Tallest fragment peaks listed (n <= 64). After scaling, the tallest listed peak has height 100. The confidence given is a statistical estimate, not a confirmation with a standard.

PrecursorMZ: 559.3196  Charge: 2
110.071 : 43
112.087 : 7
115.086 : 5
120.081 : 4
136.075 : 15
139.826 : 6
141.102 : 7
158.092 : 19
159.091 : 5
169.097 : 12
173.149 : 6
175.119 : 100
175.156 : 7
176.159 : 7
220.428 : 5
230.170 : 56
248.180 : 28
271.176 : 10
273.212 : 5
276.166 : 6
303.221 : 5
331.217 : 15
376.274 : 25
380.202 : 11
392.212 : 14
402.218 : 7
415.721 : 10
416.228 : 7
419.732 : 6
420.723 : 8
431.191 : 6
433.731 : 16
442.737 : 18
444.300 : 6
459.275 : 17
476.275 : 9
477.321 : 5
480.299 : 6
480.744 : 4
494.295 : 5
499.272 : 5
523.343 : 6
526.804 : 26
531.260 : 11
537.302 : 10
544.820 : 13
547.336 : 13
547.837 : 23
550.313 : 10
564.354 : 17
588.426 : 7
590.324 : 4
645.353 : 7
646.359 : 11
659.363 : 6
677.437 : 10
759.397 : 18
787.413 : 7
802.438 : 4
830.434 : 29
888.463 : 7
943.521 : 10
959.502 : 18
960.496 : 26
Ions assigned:
y1 175.119
tag ion 230.170
b5 830.434
y1-NH3 158.092
b4 759.397
b2 459.275
b1 331.217
b6 943.521
y2-NH3 271.176
p-H2O++ 550.313
y6 787.413
b3 645.353
Imm-R-NH3 112.087
y5 659.363
a1 303.221
Imm-W 159.091
a5 802.438
ID: (+229.16)-TQWNALR - 99%
Formula: C47[13C]4H81N14[15N]O13
Calculated mass: 1116.6243 Da
Precursor error: +0.3 ppm
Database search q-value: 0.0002
Organism: Oceanidesulfovibrio marinus
Order not shown by the fragments: none

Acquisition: Sample origin: Oceanidesulfovibrio marinus. Sample details: run type: fraction series; strain: CS1; material: cells. Protein cleavage by trypsin. Instrument and fragmentation method: Q Exactive Plus, HCD.